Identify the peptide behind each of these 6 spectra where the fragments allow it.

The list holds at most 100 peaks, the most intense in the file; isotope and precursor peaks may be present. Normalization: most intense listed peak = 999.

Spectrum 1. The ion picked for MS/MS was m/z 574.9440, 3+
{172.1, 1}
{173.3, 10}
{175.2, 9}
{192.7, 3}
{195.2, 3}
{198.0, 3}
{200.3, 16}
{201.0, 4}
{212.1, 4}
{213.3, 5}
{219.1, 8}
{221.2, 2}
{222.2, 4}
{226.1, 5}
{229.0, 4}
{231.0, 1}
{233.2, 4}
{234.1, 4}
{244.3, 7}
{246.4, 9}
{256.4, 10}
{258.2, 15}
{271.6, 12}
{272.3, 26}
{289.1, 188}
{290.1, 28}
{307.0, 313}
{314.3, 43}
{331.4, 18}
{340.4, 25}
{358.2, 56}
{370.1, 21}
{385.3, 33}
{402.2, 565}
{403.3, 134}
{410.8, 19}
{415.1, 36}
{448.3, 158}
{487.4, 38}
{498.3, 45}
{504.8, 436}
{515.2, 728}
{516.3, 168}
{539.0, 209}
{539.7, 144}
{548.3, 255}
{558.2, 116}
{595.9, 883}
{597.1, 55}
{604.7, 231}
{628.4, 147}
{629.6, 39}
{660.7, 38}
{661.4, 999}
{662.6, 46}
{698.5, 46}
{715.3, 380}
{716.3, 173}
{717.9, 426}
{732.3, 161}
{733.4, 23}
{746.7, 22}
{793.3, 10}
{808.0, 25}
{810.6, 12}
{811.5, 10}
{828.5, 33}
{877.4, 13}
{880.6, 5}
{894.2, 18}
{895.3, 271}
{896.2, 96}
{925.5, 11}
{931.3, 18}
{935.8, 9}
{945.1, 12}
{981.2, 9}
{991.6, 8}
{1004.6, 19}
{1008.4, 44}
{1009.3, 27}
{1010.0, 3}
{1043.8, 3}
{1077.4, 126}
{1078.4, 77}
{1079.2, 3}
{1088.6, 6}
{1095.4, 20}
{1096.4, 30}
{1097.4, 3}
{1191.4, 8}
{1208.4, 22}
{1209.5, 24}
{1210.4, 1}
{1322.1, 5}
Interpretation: M(+15.99)PC(+57.02)TED(-18.01)YLSLILNR, outside chance; else M(+15.99)PC(+57.02)TE(-18.01)DYLSLILNR, outside chance; else M(+15.99)PC(+57.02)T(-18.01)EDYLSLILNR, outside chance
Peaks accounted for, assuming the first: 289.1 is y2; 402.2 is y3; 515.2 is y4; 628.4 is y5; 715.3 is y6; 358.2 is y6++; 828.5 is y7; 732.3 is b6; 895.3 is b7; 448.3 is b7++; 1008.4 is b8; 504.8 is b8++; 1095.4 is b9; 548.3 is b9++; 1208.4 is b10; 604.7 is b10++; 661.4 is b11++; 717.9 is b12++; 498.3 is y4-NH3; 487.4 is y8-H2O++; 1077.4 is b9-H2O; 539.0 is b9-H2O++; 595.9 is b10-H2O++; 403.3 is y3 13C; 516.3 is y4 13C; 629.6 is y5 13C; 716.3 is y6 13C; 733.4 is b6 13C; 896.2 is b7 13C; 1009.3 is b8 13C; 1078.4 is b9-H2O 13C

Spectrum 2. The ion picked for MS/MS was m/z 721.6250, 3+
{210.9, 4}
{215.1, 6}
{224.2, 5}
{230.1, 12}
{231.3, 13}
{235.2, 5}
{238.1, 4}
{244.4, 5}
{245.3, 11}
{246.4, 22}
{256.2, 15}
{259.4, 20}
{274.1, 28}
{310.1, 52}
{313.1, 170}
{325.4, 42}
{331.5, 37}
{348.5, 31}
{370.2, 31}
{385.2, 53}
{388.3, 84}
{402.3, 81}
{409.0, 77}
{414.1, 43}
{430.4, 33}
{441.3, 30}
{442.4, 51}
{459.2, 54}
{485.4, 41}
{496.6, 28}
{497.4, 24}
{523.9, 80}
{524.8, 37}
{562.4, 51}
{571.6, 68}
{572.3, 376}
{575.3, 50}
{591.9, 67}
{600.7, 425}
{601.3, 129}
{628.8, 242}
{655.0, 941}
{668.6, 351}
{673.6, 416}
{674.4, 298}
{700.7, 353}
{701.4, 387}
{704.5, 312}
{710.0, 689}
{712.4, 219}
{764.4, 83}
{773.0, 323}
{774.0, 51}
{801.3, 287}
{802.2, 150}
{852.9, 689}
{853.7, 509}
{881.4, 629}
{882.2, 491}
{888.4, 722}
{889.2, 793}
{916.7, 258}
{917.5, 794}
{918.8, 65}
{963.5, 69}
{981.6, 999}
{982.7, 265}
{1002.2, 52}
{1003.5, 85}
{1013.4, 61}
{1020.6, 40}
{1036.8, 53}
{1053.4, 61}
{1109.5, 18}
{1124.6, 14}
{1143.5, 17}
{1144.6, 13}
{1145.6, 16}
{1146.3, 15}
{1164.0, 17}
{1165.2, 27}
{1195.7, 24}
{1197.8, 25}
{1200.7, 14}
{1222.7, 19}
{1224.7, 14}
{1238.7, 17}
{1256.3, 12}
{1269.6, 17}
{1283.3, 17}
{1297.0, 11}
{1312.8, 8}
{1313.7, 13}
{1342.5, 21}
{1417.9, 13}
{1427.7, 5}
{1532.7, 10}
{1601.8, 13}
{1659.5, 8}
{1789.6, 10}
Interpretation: not identified

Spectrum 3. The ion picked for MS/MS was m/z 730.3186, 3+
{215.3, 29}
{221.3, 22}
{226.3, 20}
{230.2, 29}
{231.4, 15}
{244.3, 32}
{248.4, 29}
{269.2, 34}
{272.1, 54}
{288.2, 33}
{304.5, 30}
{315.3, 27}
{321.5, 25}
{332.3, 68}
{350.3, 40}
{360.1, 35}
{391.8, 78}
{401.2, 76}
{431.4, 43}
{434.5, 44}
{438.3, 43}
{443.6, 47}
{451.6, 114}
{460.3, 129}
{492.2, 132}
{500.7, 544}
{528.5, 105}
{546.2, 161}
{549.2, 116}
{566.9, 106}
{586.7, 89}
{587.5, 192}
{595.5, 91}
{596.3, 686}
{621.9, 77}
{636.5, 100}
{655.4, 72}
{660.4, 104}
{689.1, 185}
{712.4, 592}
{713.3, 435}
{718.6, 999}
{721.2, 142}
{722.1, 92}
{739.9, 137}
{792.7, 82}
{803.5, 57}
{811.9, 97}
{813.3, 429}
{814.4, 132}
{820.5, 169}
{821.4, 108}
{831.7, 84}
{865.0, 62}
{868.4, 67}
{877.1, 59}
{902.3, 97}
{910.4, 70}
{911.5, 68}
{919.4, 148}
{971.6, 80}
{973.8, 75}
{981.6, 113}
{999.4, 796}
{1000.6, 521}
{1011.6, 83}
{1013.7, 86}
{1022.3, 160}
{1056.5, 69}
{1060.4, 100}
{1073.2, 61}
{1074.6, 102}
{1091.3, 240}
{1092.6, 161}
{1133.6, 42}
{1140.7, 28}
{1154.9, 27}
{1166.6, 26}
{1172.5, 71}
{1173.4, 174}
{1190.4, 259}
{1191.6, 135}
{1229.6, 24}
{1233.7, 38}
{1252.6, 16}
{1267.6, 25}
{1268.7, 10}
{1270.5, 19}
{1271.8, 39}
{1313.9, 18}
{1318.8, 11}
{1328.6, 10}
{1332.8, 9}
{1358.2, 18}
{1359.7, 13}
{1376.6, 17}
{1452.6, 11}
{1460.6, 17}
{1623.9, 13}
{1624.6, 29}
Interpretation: (+57.02)-QYANDNGVDGVWTYDDATK, favoured; else QYAND(+57.02)NGVDGVWTYDDATK, outside chance
Peaks accounted for, assuming the first: 549.2 is y5; 712.4 is y6; 813.3 is y7; 999.4 is y8; 500.7 is y8++; 1270.5 is y11; 919.4 is b8; 460.3 is b8++; 1091.3 is b10; 546.2 is b10++; 1190.4 is b11; 595.5 is b11++; 1376.6 is b12; 689.1 is b12++; 971.6 is b17++; 1022.3 is b18++; 902.3 is b8-NH3; 1172.5 is b11-H2O; 1173.4 is b11-NH3; 586.7 is b11-H2O++; 811.9 is b14-H2O++; 814.4 is y7 13C; 1191.6 is b11 13C

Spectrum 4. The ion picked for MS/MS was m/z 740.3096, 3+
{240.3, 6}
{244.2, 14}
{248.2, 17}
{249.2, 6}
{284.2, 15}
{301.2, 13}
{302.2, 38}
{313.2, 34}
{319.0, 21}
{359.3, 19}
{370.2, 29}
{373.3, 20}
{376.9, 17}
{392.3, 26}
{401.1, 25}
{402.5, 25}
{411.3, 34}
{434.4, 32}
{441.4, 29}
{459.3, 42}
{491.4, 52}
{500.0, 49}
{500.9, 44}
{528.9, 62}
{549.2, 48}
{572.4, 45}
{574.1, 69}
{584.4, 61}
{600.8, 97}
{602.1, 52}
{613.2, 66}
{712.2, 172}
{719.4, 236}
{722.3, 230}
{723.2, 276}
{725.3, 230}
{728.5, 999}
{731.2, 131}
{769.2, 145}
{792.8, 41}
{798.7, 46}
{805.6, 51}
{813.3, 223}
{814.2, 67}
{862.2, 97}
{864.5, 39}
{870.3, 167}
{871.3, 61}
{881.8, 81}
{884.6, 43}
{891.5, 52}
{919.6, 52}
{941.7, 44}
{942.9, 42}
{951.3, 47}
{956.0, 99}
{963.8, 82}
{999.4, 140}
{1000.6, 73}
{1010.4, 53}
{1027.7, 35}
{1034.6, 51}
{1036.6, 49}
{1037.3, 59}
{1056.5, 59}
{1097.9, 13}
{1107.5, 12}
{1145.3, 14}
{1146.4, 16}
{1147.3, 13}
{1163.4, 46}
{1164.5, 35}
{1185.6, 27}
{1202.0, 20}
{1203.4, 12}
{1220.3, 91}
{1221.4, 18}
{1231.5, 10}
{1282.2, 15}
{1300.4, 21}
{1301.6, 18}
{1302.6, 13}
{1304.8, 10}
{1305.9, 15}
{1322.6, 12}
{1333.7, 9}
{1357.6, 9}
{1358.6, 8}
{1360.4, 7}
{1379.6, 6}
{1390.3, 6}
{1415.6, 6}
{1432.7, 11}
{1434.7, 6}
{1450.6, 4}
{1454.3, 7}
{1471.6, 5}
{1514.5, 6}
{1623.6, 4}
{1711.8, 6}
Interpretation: no peptide assigned

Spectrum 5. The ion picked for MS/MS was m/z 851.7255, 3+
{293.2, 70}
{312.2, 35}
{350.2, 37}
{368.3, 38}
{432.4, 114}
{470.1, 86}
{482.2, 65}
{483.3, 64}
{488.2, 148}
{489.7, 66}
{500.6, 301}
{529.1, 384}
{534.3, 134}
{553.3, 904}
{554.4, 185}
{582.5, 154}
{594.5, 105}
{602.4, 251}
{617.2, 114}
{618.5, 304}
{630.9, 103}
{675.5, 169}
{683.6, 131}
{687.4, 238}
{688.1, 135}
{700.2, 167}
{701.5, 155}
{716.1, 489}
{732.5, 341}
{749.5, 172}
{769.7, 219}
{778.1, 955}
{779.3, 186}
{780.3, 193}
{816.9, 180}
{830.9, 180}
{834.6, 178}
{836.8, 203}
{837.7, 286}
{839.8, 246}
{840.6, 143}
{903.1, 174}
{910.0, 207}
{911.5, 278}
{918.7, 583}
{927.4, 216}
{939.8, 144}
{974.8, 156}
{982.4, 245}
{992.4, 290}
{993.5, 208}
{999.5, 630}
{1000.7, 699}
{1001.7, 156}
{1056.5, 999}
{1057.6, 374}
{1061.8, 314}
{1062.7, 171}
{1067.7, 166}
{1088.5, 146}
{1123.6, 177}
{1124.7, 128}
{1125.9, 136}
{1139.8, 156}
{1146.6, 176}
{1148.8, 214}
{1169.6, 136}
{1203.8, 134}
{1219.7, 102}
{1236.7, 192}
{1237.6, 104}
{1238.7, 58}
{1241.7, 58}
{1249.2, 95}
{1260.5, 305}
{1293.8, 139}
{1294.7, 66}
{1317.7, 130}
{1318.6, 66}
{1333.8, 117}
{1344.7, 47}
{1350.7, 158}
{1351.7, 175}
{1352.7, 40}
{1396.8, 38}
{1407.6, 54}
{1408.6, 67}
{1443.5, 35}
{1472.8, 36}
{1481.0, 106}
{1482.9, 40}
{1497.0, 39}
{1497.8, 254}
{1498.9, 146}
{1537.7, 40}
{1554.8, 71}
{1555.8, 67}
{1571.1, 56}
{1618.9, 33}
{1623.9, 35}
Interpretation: EQQNAFYEILNM(+15.99)PNLNE(+57.02)EQR, uncertain; else EQQNAFYEILNM(+15.99)PNLNEE(+57.02)QR, outside chance
Peaks accounted for, assuming the first: 432.4 is y3; 618.5 is y4; 732.5 is y5; 1056.5 is y8; 529.1 is y8++; 1203.8 is y9; 1317.7 is y10; 716.1 is y11++; 918.7 is y14++; 1148.8 is y18++; 500.6 is b4; 1123.6 is b9; 1236.7 is b10; 1350.7 is b11; 1497.8 is b12; 749.5 is b12++; 911.5 is b15++; 1061.8 is b17++; 368.3 is b3-H2O; 482.2 is b4-H2O; 992.4 is y15++ or b8-H2O; 1057.6 is y8 13C; 1124.7 is b9 13C; 1237.6 is b10 13C; 1318.6 is y10 13C; 1498.9 is b12 13C

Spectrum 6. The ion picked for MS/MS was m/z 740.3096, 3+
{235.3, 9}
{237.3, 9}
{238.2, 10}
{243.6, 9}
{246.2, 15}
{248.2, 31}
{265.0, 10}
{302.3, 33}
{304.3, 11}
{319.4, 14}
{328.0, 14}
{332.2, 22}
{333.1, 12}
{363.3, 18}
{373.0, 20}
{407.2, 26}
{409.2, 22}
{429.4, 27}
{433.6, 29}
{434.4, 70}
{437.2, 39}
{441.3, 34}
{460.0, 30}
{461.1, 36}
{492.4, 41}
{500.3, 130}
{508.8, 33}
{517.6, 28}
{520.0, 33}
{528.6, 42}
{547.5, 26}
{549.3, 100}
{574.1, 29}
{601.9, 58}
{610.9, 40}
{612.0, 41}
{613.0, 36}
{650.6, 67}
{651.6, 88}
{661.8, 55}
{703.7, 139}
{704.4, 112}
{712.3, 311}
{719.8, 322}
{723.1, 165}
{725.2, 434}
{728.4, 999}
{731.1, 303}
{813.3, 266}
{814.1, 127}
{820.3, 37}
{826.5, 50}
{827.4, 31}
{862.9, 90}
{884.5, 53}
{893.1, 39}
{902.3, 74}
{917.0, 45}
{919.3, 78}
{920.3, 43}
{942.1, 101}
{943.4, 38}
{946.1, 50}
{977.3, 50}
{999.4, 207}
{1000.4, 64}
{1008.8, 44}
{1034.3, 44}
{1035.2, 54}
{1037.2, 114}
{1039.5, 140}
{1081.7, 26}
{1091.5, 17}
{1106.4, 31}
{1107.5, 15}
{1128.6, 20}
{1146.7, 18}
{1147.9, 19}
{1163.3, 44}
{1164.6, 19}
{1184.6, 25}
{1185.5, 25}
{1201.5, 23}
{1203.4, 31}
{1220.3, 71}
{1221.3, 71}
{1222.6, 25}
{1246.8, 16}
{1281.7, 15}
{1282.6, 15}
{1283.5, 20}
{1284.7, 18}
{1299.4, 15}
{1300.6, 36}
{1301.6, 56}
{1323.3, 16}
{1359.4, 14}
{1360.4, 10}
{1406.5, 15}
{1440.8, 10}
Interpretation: (+57.02)-QYANDNGVDGEWTYDDATK, uncertain; else QYAND(+57.02)NGVDGEWTYDDATK, outside chance
Peaks accounted for, assuming the first: 248.2 is y2; 549.3 is y5; 712.3 is y6; 813.3 is y7; 407.2 is y7++; 999.4 is y8; 500.3 is y8++; 1185.5 is y10; 650.6 is y11++; 728.4 is y13++; 820.3 is b7; 919.3 is b8; 1034.3 is b9; 517.6 is b9++; 1406.5 is b12; 703.7 is b12++; 1037.2 is b18++; 1283.5 is y11-NH3; 719.8 is y13-H2O++; 902.3 is b8-NH3; 1203.4 is b11-NH3; 942.1 is b16-H2O++; 977.3 is b17-H2O++; 814.1 is y7 13C; 920.3 is b8 13C; 1000.4 is y8 13C

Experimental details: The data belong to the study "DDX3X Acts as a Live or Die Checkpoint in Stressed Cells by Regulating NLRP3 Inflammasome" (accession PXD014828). Sample from Mus musculus. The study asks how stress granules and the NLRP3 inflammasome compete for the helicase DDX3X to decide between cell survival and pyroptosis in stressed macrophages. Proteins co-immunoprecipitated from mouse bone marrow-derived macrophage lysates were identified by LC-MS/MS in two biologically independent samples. enzyme=trypsin. Instrument of acquisition: Q Exactive. Fragment masses are of low resolution, good to about 0.5 m/z.